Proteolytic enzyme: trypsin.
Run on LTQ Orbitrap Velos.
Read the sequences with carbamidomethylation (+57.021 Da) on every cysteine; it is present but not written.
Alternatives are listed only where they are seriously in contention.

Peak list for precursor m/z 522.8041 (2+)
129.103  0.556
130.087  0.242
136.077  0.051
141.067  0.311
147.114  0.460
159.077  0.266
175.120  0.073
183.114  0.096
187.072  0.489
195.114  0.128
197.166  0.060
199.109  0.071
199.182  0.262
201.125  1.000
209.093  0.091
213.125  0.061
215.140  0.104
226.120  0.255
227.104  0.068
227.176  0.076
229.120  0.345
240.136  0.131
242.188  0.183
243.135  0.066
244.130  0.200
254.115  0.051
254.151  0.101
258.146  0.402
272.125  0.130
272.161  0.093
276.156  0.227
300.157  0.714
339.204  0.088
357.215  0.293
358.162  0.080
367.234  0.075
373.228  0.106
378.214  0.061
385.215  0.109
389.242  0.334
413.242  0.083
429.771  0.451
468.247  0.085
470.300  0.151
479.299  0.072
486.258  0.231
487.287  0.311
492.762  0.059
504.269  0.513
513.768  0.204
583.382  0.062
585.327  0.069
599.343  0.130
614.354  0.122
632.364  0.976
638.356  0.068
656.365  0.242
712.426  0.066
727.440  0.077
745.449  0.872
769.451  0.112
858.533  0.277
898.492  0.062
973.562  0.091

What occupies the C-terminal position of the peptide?
Lysine (K).

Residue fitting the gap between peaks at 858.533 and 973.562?
The residue matching the gap of 115.029 is aspartate (D), residue mass 115.027.

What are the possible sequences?
ADLLKDLEK
Chance of being right: 0.99

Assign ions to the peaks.
129.10 -> y1-H2O; 130.09 -> y1-NH3; 147.11 -> y1; 159.08 -> a2; 187.07 -> b2; 199.18 -> int. LL-CO; 201.13 -> int. DL-CO; 215.14 -> int. LE-CO; 227.18 -> int. LL; 229.12 -> int. DL; 242.19 -> int. LK; 243.14 -> int. LE; 244.13 -> int. KD; 258.15 -> y2-H2O; 272.16 -> a3; 276.16 -> y2; 300.16 -> b3; 357.22 -> int. LKD; 358.16 -> int. DLE; 373.23 -> y6(2+); 389.24 -> y3; 413.24 -> b4; 429.77 -> y7(2+); 470.30 -> int. DLLK; 486.26 -> y4-H2O; 487.29 -> y8(2+); 504.27 -> y4; 614.35 -> y5-H2O; 632.36 -> y5; 638.36 -> b6-H2O; 656.37 -> b6; 727.44 -> y6-H2O; 745.45 -> y6; 769.45 -> b7; 858.53 -> y7; 898.49 -> b8; 973.56 -> y8